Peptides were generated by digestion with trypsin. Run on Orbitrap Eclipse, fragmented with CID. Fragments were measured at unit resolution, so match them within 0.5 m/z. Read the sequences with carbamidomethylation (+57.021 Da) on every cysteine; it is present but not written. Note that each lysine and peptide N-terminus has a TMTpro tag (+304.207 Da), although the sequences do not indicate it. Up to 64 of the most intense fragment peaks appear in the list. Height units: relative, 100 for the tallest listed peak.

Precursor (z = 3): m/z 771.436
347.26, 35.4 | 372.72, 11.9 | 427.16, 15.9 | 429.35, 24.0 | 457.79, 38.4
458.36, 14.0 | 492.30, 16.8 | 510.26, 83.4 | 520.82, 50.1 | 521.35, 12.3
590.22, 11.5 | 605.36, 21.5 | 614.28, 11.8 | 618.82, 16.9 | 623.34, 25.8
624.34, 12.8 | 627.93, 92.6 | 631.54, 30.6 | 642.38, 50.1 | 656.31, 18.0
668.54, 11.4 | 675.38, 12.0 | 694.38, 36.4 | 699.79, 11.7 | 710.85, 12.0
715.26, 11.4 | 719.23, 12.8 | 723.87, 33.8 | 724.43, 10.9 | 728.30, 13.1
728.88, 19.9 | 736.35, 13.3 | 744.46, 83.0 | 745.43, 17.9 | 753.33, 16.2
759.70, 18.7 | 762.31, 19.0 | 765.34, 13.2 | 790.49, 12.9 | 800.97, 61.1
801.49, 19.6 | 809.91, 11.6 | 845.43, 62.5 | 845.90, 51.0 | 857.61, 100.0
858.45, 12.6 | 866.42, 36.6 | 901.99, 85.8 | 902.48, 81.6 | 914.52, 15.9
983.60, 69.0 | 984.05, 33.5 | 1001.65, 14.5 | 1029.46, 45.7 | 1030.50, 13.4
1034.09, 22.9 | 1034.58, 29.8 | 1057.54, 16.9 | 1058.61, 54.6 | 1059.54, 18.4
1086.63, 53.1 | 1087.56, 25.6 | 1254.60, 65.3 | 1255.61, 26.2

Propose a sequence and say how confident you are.
NVIIIGSGPAGYTAALYTAR
How sure: 99%

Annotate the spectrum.
m/z 857.61: b(5)
m/z 627.93: y(12)(2+)
m/z 901.99: b(16)(2+)
m/z 510.26: y(4)
m/z 744.46: b(4)
m/z 983.60: b(17)(2+) or b(7)-H2O
m/z 1254.60: y(12)
m/z 845.43: b(15)(2+)
m/z 800.97: b(14)-H2O(2+)
m/z 1058.61: b(8)
m/z 1086.63: y(10)
m/z 642.38: b(11)(2+)
m/z 1029.46: y(9)
m/z 866.42: y(8)
m/z 694.38: y(6)
m/z 347.26: y(3)
m/z 723.87: b(12)(2+)
m/z 631.54: b(3)
m/z 1255.61: y(12) M+1
m/z 623.34: y(5)
m/z 1087.56: y(10) M+1
m/z 1034.09: b(18)(2+)
m/z 1059.54: b(8) M+1
m/z 656.31: y(13)(2+)
m/z 745.43: b(4) M+1
m/z 618.82: y(12)-H2O(2+)
m/z 914.52: b(6)
m/z 1001.65: b(7)
m/z 1030.50: y(9) M+1
m/z 765.34: y(7)
m/z 728.30: y(15)(2+)
m/z 624.34: y(5) M+1
m/z 858.45: b(5) M+1
m/z 614.28: b(3)-NH3 or b(10)(2+)
m/z 699.79: y(14)(2+)
m/z 809.91: b(14)(2+)